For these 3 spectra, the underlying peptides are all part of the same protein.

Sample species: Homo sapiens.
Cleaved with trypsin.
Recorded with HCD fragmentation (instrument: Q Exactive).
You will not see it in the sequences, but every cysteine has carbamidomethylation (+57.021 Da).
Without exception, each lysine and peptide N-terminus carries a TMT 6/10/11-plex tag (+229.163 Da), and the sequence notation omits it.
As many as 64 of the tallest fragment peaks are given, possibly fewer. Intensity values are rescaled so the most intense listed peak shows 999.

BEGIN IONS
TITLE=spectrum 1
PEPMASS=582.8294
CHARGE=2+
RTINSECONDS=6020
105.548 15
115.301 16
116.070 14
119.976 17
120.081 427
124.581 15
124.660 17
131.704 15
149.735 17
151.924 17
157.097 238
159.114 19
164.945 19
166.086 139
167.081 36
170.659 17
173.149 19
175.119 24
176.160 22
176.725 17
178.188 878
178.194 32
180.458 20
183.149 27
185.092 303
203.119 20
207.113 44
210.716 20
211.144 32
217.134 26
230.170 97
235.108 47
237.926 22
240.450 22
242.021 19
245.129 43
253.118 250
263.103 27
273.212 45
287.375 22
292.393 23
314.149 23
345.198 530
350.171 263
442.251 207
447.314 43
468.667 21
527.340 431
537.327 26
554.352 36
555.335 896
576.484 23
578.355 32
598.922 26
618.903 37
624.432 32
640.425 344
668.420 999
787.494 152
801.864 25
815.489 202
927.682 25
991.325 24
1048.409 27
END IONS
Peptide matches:
#1 DPILFPSF | 99%
What each peak is: {"immonium F": 120.081, "int. PS-CO": 157.097, "y1": 166.086, "int. PS-H2O": 167.081, "int. PI-CO": 183.149, "int. PS": 185.092, "int. PI": 211.144, "int. FP-CO": 217.134, "tag ion": 230.170, "y2-H2O": 235.108, "int. FP": 245.129, "y2": 253.118, "b1": 345.198, "y3": 350.171, "b2": 442.251, "a3": 527.340, "b3-H2O": 537.327, "b3": 555.335, "a4": 640.425, "b4": 668.420, "a5": 787.494, "b5": 815.489}

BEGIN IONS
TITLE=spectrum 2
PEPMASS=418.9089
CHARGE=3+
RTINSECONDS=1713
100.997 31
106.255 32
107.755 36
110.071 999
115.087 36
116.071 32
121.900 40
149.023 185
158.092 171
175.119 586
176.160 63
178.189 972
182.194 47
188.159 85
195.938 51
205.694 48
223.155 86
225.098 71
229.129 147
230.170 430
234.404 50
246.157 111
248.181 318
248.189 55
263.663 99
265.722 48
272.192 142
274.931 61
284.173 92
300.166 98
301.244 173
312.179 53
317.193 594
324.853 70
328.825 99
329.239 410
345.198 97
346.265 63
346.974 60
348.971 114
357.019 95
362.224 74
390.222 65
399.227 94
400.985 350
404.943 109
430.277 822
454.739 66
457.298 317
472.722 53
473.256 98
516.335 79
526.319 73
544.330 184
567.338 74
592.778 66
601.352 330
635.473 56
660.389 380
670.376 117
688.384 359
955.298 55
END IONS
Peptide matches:
#1 VQSGSHLAAR | 99%
What each peak is: {"immonium H": 110.071, "y1-NH3": 158.092, "y1": 175.119, "int. SH": 225.098, "y2-NH3": 229.129, "tag ion": 230.170, "y2": 246.157, "y5 2+": 284.173, "y3-NH3": 300.166, "a1": 301.244, "y3": 317.193, "b1": 329.239, "y4": 430.277, "y9-H2O 2+": 454.739, "b2": 457.298, "a3": 516.335, "b3-H2O": 526.319, "b3": 544.330, "y5": 567.338, "b4": 601.352, "a5": 660.389, "b5-H2O": 670.376, "b5": 688.384}

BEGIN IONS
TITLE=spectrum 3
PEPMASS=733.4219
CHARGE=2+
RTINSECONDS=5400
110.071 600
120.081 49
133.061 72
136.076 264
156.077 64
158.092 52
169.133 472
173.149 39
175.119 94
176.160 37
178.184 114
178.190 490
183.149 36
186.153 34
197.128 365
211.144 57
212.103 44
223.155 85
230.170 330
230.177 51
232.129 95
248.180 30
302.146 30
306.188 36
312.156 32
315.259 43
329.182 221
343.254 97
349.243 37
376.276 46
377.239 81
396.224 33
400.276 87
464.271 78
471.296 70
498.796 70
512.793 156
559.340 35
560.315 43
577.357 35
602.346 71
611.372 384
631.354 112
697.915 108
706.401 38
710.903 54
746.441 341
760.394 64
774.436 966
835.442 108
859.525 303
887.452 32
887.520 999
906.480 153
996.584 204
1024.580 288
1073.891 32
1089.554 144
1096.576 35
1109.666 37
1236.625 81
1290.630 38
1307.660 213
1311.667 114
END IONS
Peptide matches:
#1 LGPNYLHIPVN | 99%
What each peak is: {"immonium H": 110.071, "y1": 133.061, "immonium Y": 136.076, "int. PV-CO": 169.133, "int. IP-CO": 183.149, "int. PV": 197.128, "int. IP": 211.144, "int. PN": 212.103, "tag ion": 230.170, "y2": 232.129, "y3-NH3": 312.156, "a1": 315.259, "y3": 329.182, "b1": 343.254, "b2": 400.276, "b7 2+": 512.793, "b4": 611.372, "a5": 746.441, "b5": 774.436, "a6": 859.525, "b6": 887.520, "a7": 996.584, "b7": 1024.580}

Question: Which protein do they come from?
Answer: Catalase (CAT, P04040).

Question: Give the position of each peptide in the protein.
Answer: DPILFPSF (157-164), LGPNYLHIPVN (366-376), VQSGSHLAAR (513-522).

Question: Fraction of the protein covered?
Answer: Sequence coverage: 29/527 residues, 6%.